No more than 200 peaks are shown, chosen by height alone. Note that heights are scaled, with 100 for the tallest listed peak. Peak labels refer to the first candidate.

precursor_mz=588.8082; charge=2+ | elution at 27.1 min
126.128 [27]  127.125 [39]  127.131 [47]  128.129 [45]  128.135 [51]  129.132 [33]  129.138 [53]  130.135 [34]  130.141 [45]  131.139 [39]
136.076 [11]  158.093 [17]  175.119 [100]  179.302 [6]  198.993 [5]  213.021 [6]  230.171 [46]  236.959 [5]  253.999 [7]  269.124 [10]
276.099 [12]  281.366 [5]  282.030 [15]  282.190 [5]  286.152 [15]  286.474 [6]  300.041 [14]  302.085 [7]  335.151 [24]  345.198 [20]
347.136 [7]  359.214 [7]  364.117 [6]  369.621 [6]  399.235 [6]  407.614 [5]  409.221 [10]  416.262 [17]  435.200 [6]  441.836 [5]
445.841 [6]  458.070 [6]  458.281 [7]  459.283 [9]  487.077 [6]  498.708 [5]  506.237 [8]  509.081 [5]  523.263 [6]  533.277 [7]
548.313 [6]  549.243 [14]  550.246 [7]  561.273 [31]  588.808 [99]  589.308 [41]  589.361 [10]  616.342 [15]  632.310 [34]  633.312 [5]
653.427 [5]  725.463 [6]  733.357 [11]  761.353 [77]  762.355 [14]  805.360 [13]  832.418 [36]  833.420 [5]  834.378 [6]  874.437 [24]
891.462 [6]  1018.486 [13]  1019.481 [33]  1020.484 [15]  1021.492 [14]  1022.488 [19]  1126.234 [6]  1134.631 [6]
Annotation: 126.128 = tag reporter, 127.125 = tag reporter, 127.131 = tag reporter, 128.129 = tag reporter, 128.135 = tag reporter, 129.132 = tag reporter, 129.138 = tag reporter, 130.135 = tag reporter, 130.141 = tag reporter, 131.139 = tag reporter, 158.093 = y1-NH3, 175.119 = y1, 230.171 = cleaved tag, 286.152 = y2-NH3, 345.198 = b1, 399.235 = y3-NH3, 416.262 = y3, 533.277 = a3, 561.273 = b3, 588.808 = precursor(2+), 589.308 = precursor(2+) 13C, 616.342 = y5, 632.310 = b4, 633.312 = b4 13C, 733.357 = a5, 761.353 = b5, 762.355 = b5 13C, 832.418 = y7, 833.420 = y7 13C, 874.437 = b6
Peptide call: (tmt)-DSEAELQR
Posterior probability: 0.99
Chemical formula: C45[13C]4H82N13[15N]O19; Monoisotopic mass: 1175.5985 Da; Error: +2.8 ppm; Explained intensity: 71%; Backbone bonds with an ion: 6 of 7; Taxon: Mus musculus; Measured neutral mass: 1175.602 Da

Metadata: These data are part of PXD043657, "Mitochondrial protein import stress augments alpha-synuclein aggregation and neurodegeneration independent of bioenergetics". Organism: Mus musculus. Sample details: material: spinal cord, Triton X-100 insoluble fraction; extract: 0.5% Triton X-100 insoluble fraction. The digestion used trypsin. Measured on Orbitrap Fusion Lumos.